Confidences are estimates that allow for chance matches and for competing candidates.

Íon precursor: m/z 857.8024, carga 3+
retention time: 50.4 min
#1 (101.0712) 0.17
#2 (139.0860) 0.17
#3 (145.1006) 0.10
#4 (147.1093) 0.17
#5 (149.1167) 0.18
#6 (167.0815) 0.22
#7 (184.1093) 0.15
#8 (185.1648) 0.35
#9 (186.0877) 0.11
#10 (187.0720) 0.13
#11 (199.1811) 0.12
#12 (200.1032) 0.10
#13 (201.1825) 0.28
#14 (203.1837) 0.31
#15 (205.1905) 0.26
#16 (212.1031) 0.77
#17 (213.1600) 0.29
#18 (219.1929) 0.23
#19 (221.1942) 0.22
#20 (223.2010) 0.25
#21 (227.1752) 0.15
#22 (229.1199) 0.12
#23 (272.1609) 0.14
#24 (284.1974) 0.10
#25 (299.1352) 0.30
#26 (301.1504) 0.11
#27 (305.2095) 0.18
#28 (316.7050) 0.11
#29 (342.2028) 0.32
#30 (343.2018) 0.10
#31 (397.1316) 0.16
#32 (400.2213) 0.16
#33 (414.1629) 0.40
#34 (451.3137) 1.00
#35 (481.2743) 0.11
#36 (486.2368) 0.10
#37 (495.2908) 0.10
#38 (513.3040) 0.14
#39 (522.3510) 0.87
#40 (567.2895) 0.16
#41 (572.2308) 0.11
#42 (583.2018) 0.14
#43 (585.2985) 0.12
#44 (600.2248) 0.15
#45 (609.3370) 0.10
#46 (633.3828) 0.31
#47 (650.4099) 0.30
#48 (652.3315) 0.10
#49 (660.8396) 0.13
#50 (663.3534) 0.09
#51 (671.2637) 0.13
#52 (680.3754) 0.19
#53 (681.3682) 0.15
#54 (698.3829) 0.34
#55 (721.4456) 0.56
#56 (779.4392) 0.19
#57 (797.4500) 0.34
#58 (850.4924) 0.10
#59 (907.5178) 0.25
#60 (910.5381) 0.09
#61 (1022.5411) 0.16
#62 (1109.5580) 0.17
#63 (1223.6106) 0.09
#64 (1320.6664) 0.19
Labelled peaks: 451.31 = y1 | 522.35 = y2 | 650.41 = y3 | 721.45 = y4 | 850.49 = y5 | 907.52 = y6 | 1022.54 = y7 | 1109.56 = y8 | 1223.61 = y9 | 1320.67 = y10 | 660.84 = y10++ | 213.16 = b2 | 698.38 = b8 | 797.45 = b9 | 910.54 = b10 | 633.38 = y3-NH3 | 652.33 = y10-NH3++ | 609.34 = b7-H2O | 680.38 = b8-H2O | 681.37 = b8-NH3 | 779.44 = b9-H2O | 185.16 = a2 | 184.11 = int. PN-CO | 186.09 = int. GQ | 187.07 = int. GE | 199.18 = int. LL-CO | 200.10 = int. AQ | 212.10 = int. PN | 227.18 = int. LL | 229.12 = int. LD | 272.16 = int. TAV | 284.20 = int. AVL | 299.14 = int. PNS | 301.15 = int. GATA | 342.20 = int. LLD | 414.16 = int. PNSD | 600.22 = int. PNSDGE | 101.07 = immonium Q | 305.21 = tag ion
Candidate: LVGQGATAVLLDLPNSDGEAQAK(+304.21)
Match confidence: high
Calculated monoisotopic mass: 2570.3859 Da | Precursor mass error: -0.2 ppm | Bond coverage: 14 of 22 | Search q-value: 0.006 | Measured neutral mass: 2570.385 Da

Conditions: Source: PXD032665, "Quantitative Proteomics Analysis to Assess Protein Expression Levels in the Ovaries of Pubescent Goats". The sample was prepared from Capra hircus. The sample: strain: Anhui white goat; material: ovary; itraq mix: prepubertal and pubertal ovaries. Digest: trypsin. Instrument = Q Exactive HF.